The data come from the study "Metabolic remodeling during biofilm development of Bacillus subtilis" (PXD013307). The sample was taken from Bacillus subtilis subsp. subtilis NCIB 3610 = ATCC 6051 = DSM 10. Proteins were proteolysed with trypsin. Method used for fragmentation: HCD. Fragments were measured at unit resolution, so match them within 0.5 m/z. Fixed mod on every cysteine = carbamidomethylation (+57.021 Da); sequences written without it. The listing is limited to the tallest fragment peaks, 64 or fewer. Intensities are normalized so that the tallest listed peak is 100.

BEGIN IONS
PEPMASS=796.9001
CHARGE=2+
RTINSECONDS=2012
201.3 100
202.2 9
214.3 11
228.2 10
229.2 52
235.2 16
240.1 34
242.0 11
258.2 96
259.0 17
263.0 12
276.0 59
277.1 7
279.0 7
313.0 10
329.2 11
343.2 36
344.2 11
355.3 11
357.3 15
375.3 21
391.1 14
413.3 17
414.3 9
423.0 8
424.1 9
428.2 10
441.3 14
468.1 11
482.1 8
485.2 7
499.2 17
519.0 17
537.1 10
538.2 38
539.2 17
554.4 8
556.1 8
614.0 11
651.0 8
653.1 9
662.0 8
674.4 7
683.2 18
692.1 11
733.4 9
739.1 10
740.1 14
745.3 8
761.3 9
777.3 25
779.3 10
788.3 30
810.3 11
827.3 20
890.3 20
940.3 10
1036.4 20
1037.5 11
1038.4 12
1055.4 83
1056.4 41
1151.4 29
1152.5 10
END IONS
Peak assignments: 276.0 = y_2 +EK, 375.3 = y_3 +V, 538.2 = y_4 +Y, 653.1 = y_5 +D, 1036.4 = y_8 +NRL, 1151.4 = y_9 +D, 229.2 = b_2 +DL, 343.2 = b_3 +N, 827.3 = b_7, 940.3 = b_8 +L, 1055.4 = b_9 +D, 424.1 = b_4-H2O, 810.3 = b_7-NH3, 1038.4 = b_9-NH3, 788.3 = prec-H2O++, 1037.5 = y_8 13C, 1056.4 = b_9 13C, 1152.5 = y_9 13C
Interpretation: DLNVDNRLDYVEK
How sure: almost certain
PTMs: none; Molecular formula: C68H109N19O25; Error: +0.9 ppm; Bond coverage: 9 of 12; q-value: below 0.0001; Taxon: Bacillus subtilis; Observed mass: 1591.786 Da; Stretches of unproven order: D1-L2, N6-R7, E12-K13